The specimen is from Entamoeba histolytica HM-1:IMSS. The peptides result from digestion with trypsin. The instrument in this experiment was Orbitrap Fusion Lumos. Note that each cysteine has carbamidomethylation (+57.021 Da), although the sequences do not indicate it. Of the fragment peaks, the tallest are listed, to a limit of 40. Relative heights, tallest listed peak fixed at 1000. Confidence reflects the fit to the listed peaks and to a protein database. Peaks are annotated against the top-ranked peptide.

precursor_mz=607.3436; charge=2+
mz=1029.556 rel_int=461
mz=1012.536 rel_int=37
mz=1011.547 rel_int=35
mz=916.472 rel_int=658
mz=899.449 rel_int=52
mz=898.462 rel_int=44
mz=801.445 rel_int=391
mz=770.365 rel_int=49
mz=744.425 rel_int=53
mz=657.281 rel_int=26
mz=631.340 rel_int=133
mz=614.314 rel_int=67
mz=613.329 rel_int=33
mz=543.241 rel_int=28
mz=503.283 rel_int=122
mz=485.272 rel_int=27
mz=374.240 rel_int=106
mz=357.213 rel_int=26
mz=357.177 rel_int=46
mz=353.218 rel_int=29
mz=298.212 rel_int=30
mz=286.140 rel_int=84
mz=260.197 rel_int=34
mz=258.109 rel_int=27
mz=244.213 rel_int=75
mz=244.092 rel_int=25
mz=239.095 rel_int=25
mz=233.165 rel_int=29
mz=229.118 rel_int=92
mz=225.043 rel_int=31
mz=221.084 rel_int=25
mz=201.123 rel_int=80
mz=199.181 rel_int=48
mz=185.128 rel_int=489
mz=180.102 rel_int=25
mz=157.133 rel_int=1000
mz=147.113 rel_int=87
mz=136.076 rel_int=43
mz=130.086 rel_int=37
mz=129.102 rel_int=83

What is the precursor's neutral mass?
Neutral mass: 1212.673 Da; formula: (m/z − 1.00728) × 2.

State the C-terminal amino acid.
K, lysine.

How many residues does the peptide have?
Length: 11 residues.

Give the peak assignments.
129.102 -> y1-H2O, 130.086 -> y1-NH3, 147.113 -> y1, 157.133 -> a2, 185.128 -> b2, 201.123 -> internal-ID-CO, 229.118 -> internal-ID, 244.092 -> internal-EN, 258.109 -> internal-QE, 260.197 -> y2, 286.140 -> internal-IDG, 298.212 -> b3, 357.177 -> internal-ENL, 357.213 -> y3-NH3, 374.240 -> y3, 485.272 -> y4-H2O, 503.283 -> y4, 613.329 -> y5-H2O, 614.314 -> y5-NH3, 631.340 -> y5, 744.425 -> y6, 801.445 -> y7, 898.462 -> y8-H2O, 899.449 -> y8-NH3, 916.472 -> y8, 1011.547 -> y9-H2O, 1012.536 -> y9-NH3, 1029.556 -> y9

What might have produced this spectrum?
AIIDGLQENLK 99%

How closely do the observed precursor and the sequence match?
Expected m/z 607.3430; deviation +1.0 ppm.